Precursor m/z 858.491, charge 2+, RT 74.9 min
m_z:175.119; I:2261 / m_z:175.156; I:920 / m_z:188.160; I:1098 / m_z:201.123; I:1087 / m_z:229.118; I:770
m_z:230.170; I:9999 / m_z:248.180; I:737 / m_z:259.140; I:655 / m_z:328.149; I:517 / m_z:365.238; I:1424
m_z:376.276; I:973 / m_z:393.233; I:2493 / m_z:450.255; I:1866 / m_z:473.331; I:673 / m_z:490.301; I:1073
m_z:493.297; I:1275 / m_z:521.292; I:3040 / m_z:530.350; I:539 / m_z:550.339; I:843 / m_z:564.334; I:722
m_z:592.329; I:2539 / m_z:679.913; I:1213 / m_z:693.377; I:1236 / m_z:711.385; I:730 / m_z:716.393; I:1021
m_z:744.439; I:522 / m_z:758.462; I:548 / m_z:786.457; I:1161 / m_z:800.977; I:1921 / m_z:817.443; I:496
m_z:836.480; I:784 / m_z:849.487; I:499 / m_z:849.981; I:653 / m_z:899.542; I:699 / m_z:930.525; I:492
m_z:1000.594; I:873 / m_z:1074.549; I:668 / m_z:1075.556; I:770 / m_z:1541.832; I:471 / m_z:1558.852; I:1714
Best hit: DLEAK(+229.16)LTPETLTR (near certain)
Chemical formula: C72[13C]4H131N18[15N]O25; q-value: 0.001; Measured neutral mass: 1714.967 Da
Ions assigned: 175.12: y1, 201.12: a2, 229.12: b2, 230.17: whole tag, 259.14: y2-NH3, 328.15: TPE internal, 490.30: y4, 679.91: y10++, 716.39: y6, 744.44: y11++, 758.46: a5, 786.46: b5, 800.98: y12++, 817.44: y7, 849.49: parent-H2O++, 849.98: parent-NH3++, 899.54: b6, 930.53: y8, 1000.59: b7

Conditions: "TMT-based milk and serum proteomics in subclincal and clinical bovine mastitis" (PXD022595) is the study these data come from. Sample source (organism): Bos taurus. Conditions of this sample: material: serum. Enzymatic digestion was performed using trypsin. Measurements were performed with Q Exactive as the instrument.